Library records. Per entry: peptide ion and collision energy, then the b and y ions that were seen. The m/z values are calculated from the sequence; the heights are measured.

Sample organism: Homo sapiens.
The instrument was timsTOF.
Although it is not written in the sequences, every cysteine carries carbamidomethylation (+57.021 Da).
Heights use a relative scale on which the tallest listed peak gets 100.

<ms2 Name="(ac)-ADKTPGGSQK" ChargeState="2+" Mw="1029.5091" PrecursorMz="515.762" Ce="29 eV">
<Mz>357.177 458.225 555.277 573.299 674.347 802.442</Mz>
<h>65 70 40 100 89 59</h>
<label>"b(3)" "b(4)" "b(5)" "y(6)" "y(7)" "y(8)"</label>
</ms2>

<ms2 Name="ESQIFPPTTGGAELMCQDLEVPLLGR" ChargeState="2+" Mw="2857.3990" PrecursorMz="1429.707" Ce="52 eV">
<Mz>345.224 605.293 654.430 702.346 1139.642 1428.701 1430.713</Mz>
<h>68 80 65 61 45 100 63</h>
<label>"y(3)" "b(5)" "y(6)" "b(6)" "y(10)" "b(14)" "y(12)"</label>
</ms2>

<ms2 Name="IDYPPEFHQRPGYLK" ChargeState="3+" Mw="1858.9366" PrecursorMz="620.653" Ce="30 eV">
<Mz>229.118 392.182 423.260 577.334 637.836 686.362 733.436 734.888 816.420 861.494 873.934 998.553 1145.621 1274.664 1371.717</Mz>
<h>42 53 40 63 63 91 26 100 61 51 76 30 24 40 25</h>
<label>"b(2)" "b(3)" "y(3)" "y(5)" "y(10)^2" "y(11)^2" "y(6)" "y(12)^2" "y(13)^2" "y(7)" "y(14)^2" "y(8)" "y(9)" "y(10)" "y(11)"</label>
</ms2>

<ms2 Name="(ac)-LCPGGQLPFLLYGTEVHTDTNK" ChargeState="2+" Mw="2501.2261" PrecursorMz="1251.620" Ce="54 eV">
<Mz>316.133 578.278 655.287 715.337 768.371 1101.517 1264.580</Mz>
<h>100 46 61 55 88 29 41</h>
<label>"b(2)" "y(5)" "b(6)" "y(6)" "b(7)" "y(10)" "y(11)"</label>
</ms2>

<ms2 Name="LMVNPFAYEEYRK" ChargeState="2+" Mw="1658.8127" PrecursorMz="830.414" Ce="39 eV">
<Mz>595.320 724.362 773.401 887.426 958.463 1202.584 1415.695</Mz>
<h>66 37 100 70 50 39 62</h>
<label>"y(4)" "y(5)" "b(7)" "y(6)" "y(7)" "y(9)" "y(11)"</label>
</ms2>

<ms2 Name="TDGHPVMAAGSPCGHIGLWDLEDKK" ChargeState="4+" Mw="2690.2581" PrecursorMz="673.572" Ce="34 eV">
<Mz>275.208 369.666 390.235 405.184 411.162 440.703 467.237 469.213 508.215 512.729 519.277 523.779 552.290 607.283 608.832 632.361 677.362 705.872 738.311 738.324 747.388 785.888 809.361 834.414 877.930 879.906 880.398 906.441 933.468 937.420 941.959 972.946 977.478 1024.452 1030.459 1042.998 1046.552 1087.001 1092.532 1103.573 1141.059 1209.036 1216.657 1338.557 1353.716</Mz>
<h>36 82 47 63 76 79 88 71 37 36 44 35 75 24 76 23 13 24 34 65 37 51 53 35 61 57 31 76 37 59 65 37 100 16 29 99 17 34 30 19 33 27 22 18 18</h>
<label>"y(2)" "b(7)^2" "y(3)" "b(8)^2" "b(4)" "b(9)^2" "y(7)^2" "b(10)^2" "b(5)" "b(11)^2" "y(4)" "y(8)^2" "y(9)^2" "b(6)" "y(10)^2" "y(5)" "y(11)^2" "y(12)^2" "b(15)^2" "b(7)" "y(6)" "y(13)^2" "b(8)" "y(14)^2" "y(15)^2" "b(18)^2" "b(9)" "y(16)^2" "y(7)" "b(10)" "y(17)^2" "b(19)^2" "y(18)^2" "b(11)" "b(20)^2" "y(19)^2" "y(8)" "b(21)^2" "y(20)^2" "y(9)" "y(21)^2" "b(23)^2" "y(10)" "b(14)" "y(11)"</label>
</ms2>